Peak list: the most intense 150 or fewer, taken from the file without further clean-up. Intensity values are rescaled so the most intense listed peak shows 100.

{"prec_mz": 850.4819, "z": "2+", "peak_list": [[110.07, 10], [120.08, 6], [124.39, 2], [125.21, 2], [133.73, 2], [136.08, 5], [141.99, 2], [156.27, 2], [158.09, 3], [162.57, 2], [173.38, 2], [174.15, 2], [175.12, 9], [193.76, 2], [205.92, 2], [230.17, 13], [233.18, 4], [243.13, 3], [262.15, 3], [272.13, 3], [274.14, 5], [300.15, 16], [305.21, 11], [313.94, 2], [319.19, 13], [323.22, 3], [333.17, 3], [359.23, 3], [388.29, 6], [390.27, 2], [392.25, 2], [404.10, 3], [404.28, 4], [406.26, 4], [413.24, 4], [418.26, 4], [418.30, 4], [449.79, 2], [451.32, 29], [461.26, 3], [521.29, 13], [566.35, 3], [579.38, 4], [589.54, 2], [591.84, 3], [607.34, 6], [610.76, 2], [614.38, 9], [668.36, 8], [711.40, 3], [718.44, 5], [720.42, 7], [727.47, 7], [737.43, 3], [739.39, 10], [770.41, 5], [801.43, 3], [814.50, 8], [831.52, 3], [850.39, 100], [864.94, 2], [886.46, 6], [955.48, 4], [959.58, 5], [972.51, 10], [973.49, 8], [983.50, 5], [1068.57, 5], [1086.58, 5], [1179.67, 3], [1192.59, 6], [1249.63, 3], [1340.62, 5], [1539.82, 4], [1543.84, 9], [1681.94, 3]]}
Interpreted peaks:
y1+ 451.32
y2+ 614.38
y3+ 727.47
y4+ 814.50
y7+ 1179.67
b1+ 406.26
b2+ 521.29
b3+ 668.36
b4+ 739.39
b5+ 886.46
b6+ 973.49
b7+ 1086.58
b8+ 1249.63
b6-H2O+ 955.48
b7-H2O+ 1068.57
a4+ 711.40
Imm-F 120.08
Imm-Y 136.08
intact tag 305.21
Candidate sequences:
1. [+304.2071]-TDFAFSLYK[+304.2071] - near certain
Molecular formula: C69[13C]14H124N12[15N]4O21; Share of listed intensity explained: 30%; Backbone bonds with an ion: 8 of 8; Observed mass: 1698.949 Da; Stretches of unproven order: none

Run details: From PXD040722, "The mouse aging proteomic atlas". The origin of the sample is Mus musculus. The sample: strain: C57BL/6J; genotype: wild type; mixed in run: ages 6, 15, 24 and 30 months. The digest was prepared with trypsin. What were the spectra measured on? Orbitrap Fusion Lumos.